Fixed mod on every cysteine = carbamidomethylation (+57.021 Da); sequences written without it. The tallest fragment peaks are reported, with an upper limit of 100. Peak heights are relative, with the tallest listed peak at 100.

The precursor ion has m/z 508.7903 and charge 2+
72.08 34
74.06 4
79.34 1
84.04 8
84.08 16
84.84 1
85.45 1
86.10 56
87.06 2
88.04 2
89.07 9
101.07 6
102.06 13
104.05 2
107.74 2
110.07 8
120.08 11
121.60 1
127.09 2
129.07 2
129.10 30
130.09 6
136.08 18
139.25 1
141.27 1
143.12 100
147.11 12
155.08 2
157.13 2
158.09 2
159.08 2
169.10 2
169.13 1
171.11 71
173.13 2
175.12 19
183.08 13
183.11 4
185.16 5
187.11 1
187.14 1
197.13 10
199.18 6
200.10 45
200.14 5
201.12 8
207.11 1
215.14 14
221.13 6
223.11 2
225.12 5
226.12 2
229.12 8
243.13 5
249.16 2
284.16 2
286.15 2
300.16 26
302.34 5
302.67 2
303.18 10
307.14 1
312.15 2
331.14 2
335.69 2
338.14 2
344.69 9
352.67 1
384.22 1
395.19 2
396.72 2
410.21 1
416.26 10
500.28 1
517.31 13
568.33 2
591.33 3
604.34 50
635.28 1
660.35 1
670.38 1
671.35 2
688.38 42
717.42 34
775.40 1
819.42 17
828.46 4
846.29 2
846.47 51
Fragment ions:
| m/z | ion |
|---|---|
| 72.08 | immonium V |
| 74.06 | immonium T |
| 84.04 | immonium E-18 |
| 86.10 | immonium L/I |
| 101.07 | immonium Q |
| 102.06 | immonium E |
| 143.12 | a2 |
| 158.09 | y1-17 |
| 171.11 | b2 |
| 173.13 | int. LS-28 |
| 175.12 | y1 |
| 183.11 | int. LS-18 |
| 187.14 | int. TL-28 |
| 197.13 | int. TL-18 |
| 201.12 | int. LS |
| 215.14 | int. TL |
| 225.12 | int. EL-18 |
| 229.12 | int. VE |
| 243.13 | int. EL |
| 286.15 | y2-17 |
| 300.16 | b3 |
| 302.67 | y5^2 |
| 303.18 | y2 |
| 416.26 | y3 |
| 517.31 | y4 |
| 604.34 | y5 |
| 717.42 | y6 |
| 828.46 | y7-18 |
| 846.47 | y7 |
Best match: AVELSTLQR
Estimated probability: 0.99
Monoisotopic mass: 1015.5662 Da
Precursor mass error: -0.2 ppm
Share of listed intensity explained: 64%
Observed mass: 1015.566 Da
Order not fixed by the main ion series: A1-V2

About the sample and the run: The digesting enzyme was trypsin.